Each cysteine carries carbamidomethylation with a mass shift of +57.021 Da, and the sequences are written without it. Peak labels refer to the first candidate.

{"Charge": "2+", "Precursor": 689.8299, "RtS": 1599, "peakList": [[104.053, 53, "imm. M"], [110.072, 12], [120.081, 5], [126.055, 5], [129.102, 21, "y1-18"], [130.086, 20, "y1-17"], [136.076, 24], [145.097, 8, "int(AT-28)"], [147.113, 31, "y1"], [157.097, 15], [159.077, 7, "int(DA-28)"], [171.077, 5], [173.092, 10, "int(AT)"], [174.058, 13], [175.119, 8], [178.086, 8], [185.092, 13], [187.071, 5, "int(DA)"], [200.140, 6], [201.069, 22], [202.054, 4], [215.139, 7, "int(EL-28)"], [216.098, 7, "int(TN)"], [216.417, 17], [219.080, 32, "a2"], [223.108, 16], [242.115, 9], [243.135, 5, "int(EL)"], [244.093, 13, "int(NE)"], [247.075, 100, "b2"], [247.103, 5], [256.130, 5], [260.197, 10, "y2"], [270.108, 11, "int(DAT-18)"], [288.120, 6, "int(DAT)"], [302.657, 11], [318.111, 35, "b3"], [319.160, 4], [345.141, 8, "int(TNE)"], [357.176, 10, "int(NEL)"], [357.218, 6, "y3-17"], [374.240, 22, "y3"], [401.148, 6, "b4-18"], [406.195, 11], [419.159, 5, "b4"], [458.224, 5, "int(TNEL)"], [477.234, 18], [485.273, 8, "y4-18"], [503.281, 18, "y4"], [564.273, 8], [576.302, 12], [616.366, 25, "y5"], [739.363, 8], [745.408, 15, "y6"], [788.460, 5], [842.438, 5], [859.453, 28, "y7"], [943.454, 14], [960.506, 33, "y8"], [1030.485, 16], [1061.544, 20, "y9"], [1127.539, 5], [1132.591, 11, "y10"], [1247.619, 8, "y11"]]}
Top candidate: MDATTNELENIK
Posterior probability: 99%
Modifications: none | Chemical formula: C56H95N15O23S | Calculated monoisotopic mass: 1377.6446 Da | Share of listed intensity explained: 66% | Bond coverage: 11 of 11 | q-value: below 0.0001 | Protein: Protein disulfide-isomerase (EmuJ_000094600, A0A087VY02) | Protein's organism: Echinococcus multilocularis | Neutral mass: 1377.645 Da | Residues whose order the peaks leave open: none
Looks chimeric with: YSPSGFYVASGDK (2+, m/z 689.32): y3 319.160, y4 406.195, y6 576.302, y7 739.363, y9 943.454, y10 1030.485, y11 1127.539

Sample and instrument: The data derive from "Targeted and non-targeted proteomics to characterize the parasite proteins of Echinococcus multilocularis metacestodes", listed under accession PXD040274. Taxonomy: Echinococcus multilocularis. The sample: material: metacestode vesicle tissue; method: nanoLC C18, Q Exactive, data-dependent label-free. The digestion used trypsin. Fragmentation was carried out by HCD.